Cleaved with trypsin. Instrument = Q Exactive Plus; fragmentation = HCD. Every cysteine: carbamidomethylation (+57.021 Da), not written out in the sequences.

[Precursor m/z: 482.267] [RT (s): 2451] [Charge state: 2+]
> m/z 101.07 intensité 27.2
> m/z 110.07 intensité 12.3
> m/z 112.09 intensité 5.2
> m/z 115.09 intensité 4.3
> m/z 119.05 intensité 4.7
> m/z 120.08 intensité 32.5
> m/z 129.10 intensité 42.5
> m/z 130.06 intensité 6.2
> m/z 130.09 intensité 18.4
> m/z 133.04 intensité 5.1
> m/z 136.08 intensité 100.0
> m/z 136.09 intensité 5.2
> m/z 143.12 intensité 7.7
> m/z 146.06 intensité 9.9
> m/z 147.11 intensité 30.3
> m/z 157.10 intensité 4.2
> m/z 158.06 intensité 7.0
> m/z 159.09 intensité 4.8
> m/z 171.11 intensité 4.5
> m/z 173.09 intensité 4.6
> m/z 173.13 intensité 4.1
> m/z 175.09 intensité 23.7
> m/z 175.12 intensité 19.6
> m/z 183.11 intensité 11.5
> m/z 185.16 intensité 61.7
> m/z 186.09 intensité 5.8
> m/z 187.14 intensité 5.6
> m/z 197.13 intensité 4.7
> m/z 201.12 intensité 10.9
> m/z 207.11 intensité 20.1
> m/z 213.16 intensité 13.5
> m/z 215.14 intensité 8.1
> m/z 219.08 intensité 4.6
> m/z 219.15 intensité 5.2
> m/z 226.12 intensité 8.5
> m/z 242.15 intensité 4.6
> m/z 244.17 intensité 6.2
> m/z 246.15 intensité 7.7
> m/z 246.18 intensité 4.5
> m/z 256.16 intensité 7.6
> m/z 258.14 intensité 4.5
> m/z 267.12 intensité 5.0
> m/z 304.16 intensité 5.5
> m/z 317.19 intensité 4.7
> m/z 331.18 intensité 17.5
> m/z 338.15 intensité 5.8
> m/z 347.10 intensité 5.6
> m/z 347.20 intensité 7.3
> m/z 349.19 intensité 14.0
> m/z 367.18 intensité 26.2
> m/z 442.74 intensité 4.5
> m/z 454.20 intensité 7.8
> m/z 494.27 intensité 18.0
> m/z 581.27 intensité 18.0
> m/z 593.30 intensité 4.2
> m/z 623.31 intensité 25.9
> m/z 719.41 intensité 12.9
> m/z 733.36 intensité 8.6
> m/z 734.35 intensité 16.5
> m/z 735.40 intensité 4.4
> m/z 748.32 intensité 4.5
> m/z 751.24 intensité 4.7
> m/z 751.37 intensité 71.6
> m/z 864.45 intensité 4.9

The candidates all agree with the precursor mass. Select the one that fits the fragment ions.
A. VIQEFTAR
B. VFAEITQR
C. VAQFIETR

Answer A: VIQEFTAR. b and y ions matched: 8 for A, 2 for B and 3 for C.

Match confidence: 0.99
Assignments: {"y6": 751.37, "a2": 185.16, "imm. F": 120.08, "imm. Q": 101.07, "y6-H2O²⁺": 367.18, "y5": 623.31, "y1": 175.12, "y4": 494.27, "y6-NH3": 734.35, "b2": 213.16, "y6-H2O": 733.36, "y2": 246.15, "y3": 347.20, "imm. R-NH3": 112.09, "y7": 864.45}